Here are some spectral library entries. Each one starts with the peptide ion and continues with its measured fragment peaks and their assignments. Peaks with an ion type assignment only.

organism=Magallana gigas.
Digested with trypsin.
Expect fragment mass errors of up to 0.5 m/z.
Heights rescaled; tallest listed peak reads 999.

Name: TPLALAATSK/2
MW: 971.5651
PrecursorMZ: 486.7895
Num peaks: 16
171.10 92 a2
199.07 156 b2
312.27 261 b3
335.40 124 y3
383.30 324 b4
387.94 303 y8^2
406.32 169 y4
436.44 999 y9^2
549.33 99 b6-H2O
567.21 91 b6
590.29 790 y6
591.33 182 y6 13C
661.37 704 y7
662.36 273 y7 13C
774.41 511 y8
775.40 221 y8 13C
Assignment confidence: very strong, 99%

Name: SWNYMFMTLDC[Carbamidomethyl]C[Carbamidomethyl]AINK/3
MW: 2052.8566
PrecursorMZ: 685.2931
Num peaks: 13
261.21 301 y2
356.20 295 y3-H2O
497.46 245 y8^2
547.93 413 y9^2
551.37 336 b4
605.41 270 y5
613.55 999 y10^2
664.35 428 b5-H2O
765.47 408 y6
829.27 514 b6
880.42 809 y7
897.66 562 b14^2
960.46 270 b7
Assignment confidence: very strong, 99%

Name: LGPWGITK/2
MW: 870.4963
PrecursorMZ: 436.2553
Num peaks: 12
159.18 23 W immonium
171.19 34 b2
248.23 20 y2
351.43 999 y6^2
418.39 62 y4
427.46 152 parent-H2O^2
604.43 21 y5
624.34 24 b6
701.46 128 y6
702.43 51 y6 13C
758.49 118 y7
759.48 33 y7 13C
Assignment confidence: very strong, 99%

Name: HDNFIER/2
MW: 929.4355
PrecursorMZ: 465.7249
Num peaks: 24
175.14 93 y1
235.13 59 b2-H2O
253.18 400 b2
287.29 25 y2-NH3
304.22 49 y2
349.20 93 b3-H2O
350.35 23 b3-H2O 13C
367.28 45 b3
417.37 91 y3
456.96 999 parent-H2O^2
514.23 84 b4
564.31 142 y4
565.36 44 y4 13C
627.33 82 b5
628.31 27 b5 13C
661.31 45 y5-NH3
662.32 22 y5-NH3 13C
678.41 661 y5
679.39 255 y5 13C
738.42 22 b6-H2O
756.39 122 b6
757.34 69 b6 13C
793.44 656 y6
794.42 262 y6 13C
Assignment confidence: very strong, 99%

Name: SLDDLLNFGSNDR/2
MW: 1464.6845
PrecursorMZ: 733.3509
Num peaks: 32
404.29 72 y3
413.28 79 b4-H2O
491.29 208 y4
526.29 219 b5-H2O
544.31 168 b5
548.28 805 y5
549.31 93 y5 13C
633.44 108 y11^2
639.38 187 b6-H2O
657.41 277 b6
658.43 54 b6 13C
695.38 554 y6
696.39 86 y6 13C
754.45 188 b7-NH3
771.47 114 b7
772.51 38 b7 13C
809.40 999 y7
810.40 274 y7 13C
900.48 102 b8-H2O
901.53 206 b8-NH3
902.60 48 b8-NH3 13C
918.50 287 b8
919.50 99 b8 13C
922.48 579 y8
923.47 160 y8 13C
958.55 94 b9-NH3
975.50 90 b9
1035.55 92 y9
1150.55 76 y10
1265.61 122 y11
1266.68 50 y11 13C
1291.64 39 b12
Assignment confidence: very strong, 99%